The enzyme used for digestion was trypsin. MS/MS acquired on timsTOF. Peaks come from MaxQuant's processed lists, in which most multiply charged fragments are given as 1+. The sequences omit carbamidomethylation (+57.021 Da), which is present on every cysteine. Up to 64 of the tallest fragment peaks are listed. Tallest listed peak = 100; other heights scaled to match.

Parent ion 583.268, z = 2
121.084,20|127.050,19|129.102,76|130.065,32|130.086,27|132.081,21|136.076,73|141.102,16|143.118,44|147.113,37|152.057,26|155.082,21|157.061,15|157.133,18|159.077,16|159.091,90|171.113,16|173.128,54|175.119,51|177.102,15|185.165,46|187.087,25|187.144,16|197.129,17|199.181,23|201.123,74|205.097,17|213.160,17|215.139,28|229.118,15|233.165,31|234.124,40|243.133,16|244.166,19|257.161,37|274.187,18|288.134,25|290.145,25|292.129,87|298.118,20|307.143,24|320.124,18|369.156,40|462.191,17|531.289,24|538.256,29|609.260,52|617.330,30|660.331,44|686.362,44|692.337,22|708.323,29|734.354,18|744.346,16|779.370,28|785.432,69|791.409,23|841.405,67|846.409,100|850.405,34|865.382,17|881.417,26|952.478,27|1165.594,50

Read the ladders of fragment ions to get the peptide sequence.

Charge 2+ and m/z 583.268 put the neutral mass of the precursor at 1164.521 Da.

Starting from water plus a proton (19.018), the y series reads from the C-terminus:
y1 175.119: +156.101 = R
y2 290.145: +115.026 = D
y4 462.191: +172.046 = possibly D + G
y5 609.260: +147.069 = F
y6 708.323: +99.063 = V
y7 779.370: +71.047 = A
y8 850.405: +71.035 = A
Between the last y ion and the whole peptide (MH+): 315.12 = possibly E + W

Sequence with mass gaps: (315.12 Da)AAVF(172.046 Da)DR.

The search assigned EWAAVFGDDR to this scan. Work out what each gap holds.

EW accounts for the 315.12 gap (calc. 315.122).
GD accounts for the 172.046 gap (calc. 172.048).
Total: 1164.520 Da calculated, 1164.521 Da from the precursor.

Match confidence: 99%
Fragment matches:
159.091 Imm-W
175.119 y1
288.134 a2
290.145 y2
298.118 b2-H2O
369.156 b3-H2O
462.191 y4
609.260 y5
708.323 y6
779.370 y7
850.405 y8